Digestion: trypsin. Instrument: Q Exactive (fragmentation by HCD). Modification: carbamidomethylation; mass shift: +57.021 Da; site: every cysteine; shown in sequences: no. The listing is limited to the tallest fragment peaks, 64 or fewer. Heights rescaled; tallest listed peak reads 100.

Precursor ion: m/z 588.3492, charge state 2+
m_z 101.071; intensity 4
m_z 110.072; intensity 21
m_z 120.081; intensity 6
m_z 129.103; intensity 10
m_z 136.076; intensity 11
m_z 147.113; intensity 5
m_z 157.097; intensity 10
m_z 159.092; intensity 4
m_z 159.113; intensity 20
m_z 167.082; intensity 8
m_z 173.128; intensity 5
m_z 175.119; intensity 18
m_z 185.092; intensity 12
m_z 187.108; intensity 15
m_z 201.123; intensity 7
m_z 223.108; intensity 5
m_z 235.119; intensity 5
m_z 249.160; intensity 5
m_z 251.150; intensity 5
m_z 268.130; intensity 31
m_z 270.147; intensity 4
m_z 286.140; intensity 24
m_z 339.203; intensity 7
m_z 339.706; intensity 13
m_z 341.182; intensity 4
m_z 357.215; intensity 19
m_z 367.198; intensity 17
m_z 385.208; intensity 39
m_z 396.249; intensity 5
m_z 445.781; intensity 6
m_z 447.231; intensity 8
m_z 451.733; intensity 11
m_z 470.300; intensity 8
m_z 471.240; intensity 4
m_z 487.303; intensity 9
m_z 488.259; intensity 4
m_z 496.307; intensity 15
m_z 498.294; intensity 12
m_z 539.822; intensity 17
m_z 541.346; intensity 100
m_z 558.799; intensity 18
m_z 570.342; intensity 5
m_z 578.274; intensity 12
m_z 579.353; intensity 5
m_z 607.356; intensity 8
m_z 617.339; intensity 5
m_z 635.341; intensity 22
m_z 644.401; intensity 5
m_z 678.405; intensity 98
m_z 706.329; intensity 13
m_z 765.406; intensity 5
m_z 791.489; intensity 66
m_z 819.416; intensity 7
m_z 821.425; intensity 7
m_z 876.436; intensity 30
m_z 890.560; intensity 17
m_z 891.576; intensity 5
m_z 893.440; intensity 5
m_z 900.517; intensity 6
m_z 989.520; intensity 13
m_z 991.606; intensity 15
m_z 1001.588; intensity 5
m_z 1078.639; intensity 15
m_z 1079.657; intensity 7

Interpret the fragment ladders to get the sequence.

With m/z 588.3492 and charge 2+, the precursor has a neutral mass of 1174.684 Da.

y ions, from the C-terminus, starting at water plus a proton (19.018):
y1 175.119: +156.101 = R
y(n) 541.346: +366.227 = a stretch of undetermined residues
y(n) 678.405: +137.059 = H
y(n) 791.489: +113.084 = L/I
y(n) 890.560: +99.071 = V
y(n) 991.606: +101.046 = T
y(n) 1078.639: +87.033 = S
What is left from the last y ion to MH+: 97.05 = P

b series, read from the N-terminus, beginning at a proton (1.007):
b2 185.092: +184.085 = possibly P + S (order not shown)
b3 286.140: +101.048 = T
b4 385.208: +99.068 = V
b5 498.294: +113.086 = L/I
b(n) 1001.588: +503.294 = a stretch of undetermined residues
Last b -> MH+ - H2O (whole peptide): 156.09 = R

Partial sequence: PSTVLH[366.227 Da]R. L = Leu or Ile.

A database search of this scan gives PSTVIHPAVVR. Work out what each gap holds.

PAVV weighs 366.227, for the gap of 366.227.
The peptide's calculated mass is 1174.682 Da.

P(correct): 99%
Peak labels: imm H at 110.072; a2 at 157.097; b2-H2O at 167.082; internal TV-CO at 173.128; y1 at 175.119; b2 at 185.092; internal TV at 201.123; internal HP at 235.119; internal IH at 251.150; b3-H2O at 268.130; b3 at 286.140; y6^2+ at 339.706; a4 at 357.215; b4-H2O at 367.198; b4 at 385.208; y7^2+ at 396.249; y8^2+ at 445.781; a5 at 470.300; y9-H2O^2+ at 487.303; y9^2+ at 496.307; b5 at 498.294; y10^2+ at 539.822; y5 at 541.346; b6-H2O at 617.339; y6 at 678.405; y7 at 791.489; y8 at 890.560; y9 at 991.606; b10 at 1001.588; y10 at 1078.639